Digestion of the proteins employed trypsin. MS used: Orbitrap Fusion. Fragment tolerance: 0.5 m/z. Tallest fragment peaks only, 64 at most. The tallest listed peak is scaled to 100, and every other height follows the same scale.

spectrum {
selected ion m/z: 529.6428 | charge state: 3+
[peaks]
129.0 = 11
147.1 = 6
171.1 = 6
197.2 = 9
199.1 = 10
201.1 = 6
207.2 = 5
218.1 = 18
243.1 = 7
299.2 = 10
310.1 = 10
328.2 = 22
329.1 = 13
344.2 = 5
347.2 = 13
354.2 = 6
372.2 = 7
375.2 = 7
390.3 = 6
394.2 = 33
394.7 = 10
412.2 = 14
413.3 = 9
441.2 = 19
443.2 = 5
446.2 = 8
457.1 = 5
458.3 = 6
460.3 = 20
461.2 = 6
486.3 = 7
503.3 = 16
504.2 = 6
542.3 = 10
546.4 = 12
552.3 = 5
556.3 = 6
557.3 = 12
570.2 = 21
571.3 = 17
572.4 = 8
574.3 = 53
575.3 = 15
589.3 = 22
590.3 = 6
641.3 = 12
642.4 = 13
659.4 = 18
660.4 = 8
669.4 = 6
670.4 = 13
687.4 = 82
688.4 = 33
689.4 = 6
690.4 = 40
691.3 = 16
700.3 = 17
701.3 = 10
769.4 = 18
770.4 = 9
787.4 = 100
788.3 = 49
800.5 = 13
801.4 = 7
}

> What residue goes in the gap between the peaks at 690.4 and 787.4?
A residue mass of 97.1, that of proline (P), matches the observed gap of 97.0.

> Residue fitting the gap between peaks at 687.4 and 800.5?
The residue mass of leucine or isoleucine (L/I) is 113.1, which matches the gap of 113.1.

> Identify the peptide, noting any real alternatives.
KFNLALLPTELEAK
Posterior probability: 99%

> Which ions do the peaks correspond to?
147.1 → y1
201.1 → y2-NH3
218.1 → y2
344.2 → b6 2+
347.2 → y3
372.2 → b3-H2O
390.3 → b3
394.2 → y7 2+
443.2 → y4-NH3
460.3 → y4
461.2 → y4 isotope
486.3 → b4-NH3
503.3 → b4
504.2 → b4 isotope
546.4 → a5
556.3 → b5-H2O
557.3 → b5-NH3
574.3 → b5
575.3 → b5 isotope
589.3 → y5
590.3 → y5 isotope
659.4 → a6
669.4 → b6-H2O
670.4 → b6-NH3
687.4 → b6
688.4 → b6 isotope
690.4 → y6
691.3 → y6 isotope
769.4 → y7-H2O
770.4 → y7-H2O isotope
787.4 → y7
788.3 → y7 isotope
800.5 → b7
801.4 → b7 isotope

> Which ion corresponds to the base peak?
The identity of the m/z 787.4 peak is y7: the last 7 residues (PTELEAK), charge 1+.

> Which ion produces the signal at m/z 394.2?
Ion: y7 2+. m/z: 394.2. Corresponds to the last 7 residues (PTELEAK), charge 2+.

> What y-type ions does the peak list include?
y1, y2, y3, y4, y5, y6 and y7.

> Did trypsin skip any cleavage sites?
1 skipped, after K1.